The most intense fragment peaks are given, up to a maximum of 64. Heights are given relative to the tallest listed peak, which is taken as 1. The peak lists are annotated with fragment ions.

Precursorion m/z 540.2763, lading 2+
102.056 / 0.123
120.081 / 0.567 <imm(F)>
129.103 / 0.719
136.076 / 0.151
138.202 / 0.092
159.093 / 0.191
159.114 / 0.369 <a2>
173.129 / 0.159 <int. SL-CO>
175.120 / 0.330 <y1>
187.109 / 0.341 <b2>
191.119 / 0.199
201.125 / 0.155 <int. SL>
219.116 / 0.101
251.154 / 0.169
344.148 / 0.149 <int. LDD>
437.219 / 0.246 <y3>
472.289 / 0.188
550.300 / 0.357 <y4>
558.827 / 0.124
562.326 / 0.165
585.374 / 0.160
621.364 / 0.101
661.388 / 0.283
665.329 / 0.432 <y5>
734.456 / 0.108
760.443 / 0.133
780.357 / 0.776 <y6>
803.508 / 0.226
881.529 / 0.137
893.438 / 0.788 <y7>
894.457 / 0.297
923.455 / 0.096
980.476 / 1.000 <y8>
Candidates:
1) VSLDDLFDR: 0.99
Molecular formula: C47H74N12O17
Precursor error: +7.9 ppm
Explained intensity: 60%
Order not fixed by the main ion series: F7-D8

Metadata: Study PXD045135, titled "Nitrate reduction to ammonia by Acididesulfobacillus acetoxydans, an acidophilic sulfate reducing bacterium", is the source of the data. The sample originates from Acididesulfobacillus acetoxydans. Conditions of this sample: strain: DSM 29876; material: cells; medium: anoxic basal medium with glycerol and yeast extract; time: mid-exponential phase; treatment: nitrate as electron acceptor (20 mM nitrate). The enzyme used for digestion was trypsin. How were the spectra acquired? On Orbitrap Exploris 480, using HCD.